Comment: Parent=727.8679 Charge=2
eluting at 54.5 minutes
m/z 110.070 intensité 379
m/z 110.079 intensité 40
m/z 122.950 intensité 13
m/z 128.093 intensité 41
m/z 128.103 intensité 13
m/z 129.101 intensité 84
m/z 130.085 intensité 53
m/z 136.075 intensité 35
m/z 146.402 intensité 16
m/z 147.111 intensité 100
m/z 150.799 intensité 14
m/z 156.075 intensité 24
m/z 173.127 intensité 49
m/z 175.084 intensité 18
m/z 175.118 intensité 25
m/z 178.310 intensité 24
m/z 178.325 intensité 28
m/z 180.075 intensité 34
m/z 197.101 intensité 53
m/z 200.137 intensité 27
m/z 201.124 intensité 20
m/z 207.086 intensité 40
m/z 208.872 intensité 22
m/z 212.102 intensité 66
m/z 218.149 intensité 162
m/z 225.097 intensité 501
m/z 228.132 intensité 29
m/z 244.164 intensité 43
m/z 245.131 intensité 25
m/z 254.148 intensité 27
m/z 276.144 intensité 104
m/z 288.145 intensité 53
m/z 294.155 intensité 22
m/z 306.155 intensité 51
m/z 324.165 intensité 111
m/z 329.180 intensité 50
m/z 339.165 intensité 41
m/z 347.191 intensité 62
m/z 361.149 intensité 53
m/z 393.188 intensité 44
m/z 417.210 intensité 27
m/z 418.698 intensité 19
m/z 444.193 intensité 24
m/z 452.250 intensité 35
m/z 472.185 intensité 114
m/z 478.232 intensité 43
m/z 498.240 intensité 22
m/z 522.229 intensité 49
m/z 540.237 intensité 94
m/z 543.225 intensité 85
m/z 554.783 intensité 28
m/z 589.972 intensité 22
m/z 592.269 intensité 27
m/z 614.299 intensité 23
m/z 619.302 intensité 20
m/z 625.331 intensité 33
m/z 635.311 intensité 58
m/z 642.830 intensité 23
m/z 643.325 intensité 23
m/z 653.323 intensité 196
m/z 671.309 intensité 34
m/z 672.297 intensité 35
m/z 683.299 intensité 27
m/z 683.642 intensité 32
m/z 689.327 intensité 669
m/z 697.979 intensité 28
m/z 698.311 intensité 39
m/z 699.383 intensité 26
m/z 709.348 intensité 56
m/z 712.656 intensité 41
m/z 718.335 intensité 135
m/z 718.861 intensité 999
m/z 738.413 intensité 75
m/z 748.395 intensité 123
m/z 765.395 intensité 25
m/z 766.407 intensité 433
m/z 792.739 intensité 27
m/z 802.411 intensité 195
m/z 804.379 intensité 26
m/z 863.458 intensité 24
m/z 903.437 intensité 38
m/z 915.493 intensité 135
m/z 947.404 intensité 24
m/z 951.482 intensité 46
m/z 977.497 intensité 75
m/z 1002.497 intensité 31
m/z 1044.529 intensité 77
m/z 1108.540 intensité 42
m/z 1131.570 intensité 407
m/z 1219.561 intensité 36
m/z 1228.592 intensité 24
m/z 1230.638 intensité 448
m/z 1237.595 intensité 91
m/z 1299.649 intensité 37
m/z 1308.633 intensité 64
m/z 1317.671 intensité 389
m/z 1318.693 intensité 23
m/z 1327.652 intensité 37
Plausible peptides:
1. HSVSELLPNMEAK [0.99]
Elemental formula: C62H103N17O21S
Precursor error: -1.6 ppm
Share of listed intensity explained: 80%
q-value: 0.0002
Stretches of unproven order: none
What each peak is: 718.86 parent-18^2; 689.33 y6; 225.10 b2; 1230.64 y11; 766.41 b7; 1131.57 y10; 1317.67 y12; 110.07 immonium H; 653.32 b6; 802.41 y7; 218.15 y2; 915.49 y8; 748.40 b7-18; 472.19 int(PNME); 324.17 b3; 147.11 y1; 540.24 b5; 1237.60 b11; 543.23 int(PNMEA); 129.10 y1-18; 1044.53 y9; 738.41 a7; 977.50 b9; 212.10 int(PN); 1308.63 b12; 347.19 y3; 635.31 b6-18; 130.09 y1-17; 197.10 a2; 306.16 b3-18; 329.18 y3-18; 522.23 b5-18; 393.19 b4-18; 478.23 y4; 1108.54 b10; 207.09 b2-18; 1299.65 y12-18; 1219.56 b11-18; 672.30 y6-17; 671.31 y6-18; 625.33 a6; 554.78 b10^2; 592.27 y5; 200.14 y2-18; 863.46 b8; 619.30 b11^2; 201.12 y2-17

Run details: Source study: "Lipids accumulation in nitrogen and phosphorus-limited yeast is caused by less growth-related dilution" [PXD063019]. The study covers Yarrowia lipolytica and Rhodotorula toruloides. The sample: strain: IFO0880; material: cells; method: label-free data-dependent acquisition, Orbitrap Fusion Lumos. Proteolysis: trypsin. Ion dissociation was performed by HCD.